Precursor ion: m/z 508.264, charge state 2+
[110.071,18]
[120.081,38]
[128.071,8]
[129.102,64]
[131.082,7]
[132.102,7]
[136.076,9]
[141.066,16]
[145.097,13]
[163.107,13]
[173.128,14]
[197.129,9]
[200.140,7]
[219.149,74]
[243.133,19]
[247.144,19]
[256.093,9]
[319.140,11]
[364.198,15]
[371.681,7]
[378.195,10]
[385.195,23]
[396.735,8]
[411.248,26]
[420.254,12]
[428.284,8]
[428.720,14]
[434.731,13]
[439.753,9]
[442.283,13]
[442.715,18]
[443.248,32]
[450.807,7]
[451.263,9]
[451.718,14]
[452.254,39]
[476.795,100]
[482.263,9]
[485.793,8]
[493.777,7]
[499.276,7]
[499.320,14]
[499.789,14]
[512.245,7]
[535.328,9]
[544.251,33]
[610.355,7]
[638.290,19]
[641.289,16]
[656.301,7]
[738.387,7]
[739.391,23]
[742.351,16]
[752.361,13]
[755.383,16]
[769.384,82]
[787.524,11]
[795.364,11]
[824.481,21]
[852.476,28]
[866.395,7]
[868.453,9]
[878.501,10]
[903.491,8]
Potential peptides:
- FVKENHEL - 0.99
Calculated monoisotopic mass: 1014.5134 Da | Share of listed intensity explained: 33% | Bond coverage: 6 of 7 | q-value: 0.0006 | Residues whose order the peaks leave open: N5-H6
Annotation: y6 at 769.384 | a2 at 219.149 | Imm-F at 120.081 | y6 2+ at 385.195 | y2-H2O at 243.133 | b2 at 247.144 | Imm-H at 110.071 | b7 2+ at 442.715 | b6 at 755.383 | y5 at 641.289 | y7 2+ at 434.731 | y6-NH3 at 752.361 | b6 2+ at 378.195 | y7 at 868.453 | y4 at 512.245 | y1 at 132.102

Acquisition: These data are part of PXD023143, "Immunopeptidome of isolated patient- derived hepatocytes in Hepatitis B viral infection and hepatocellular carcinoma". The sample under study is from Homo sapiens. Experimental condition: extract: HLA-I bound peptides (immunoprecipitation). These are peptides measured without any protease digest. Run on Orbitrap Fusion Lumos, fragmented with HCD.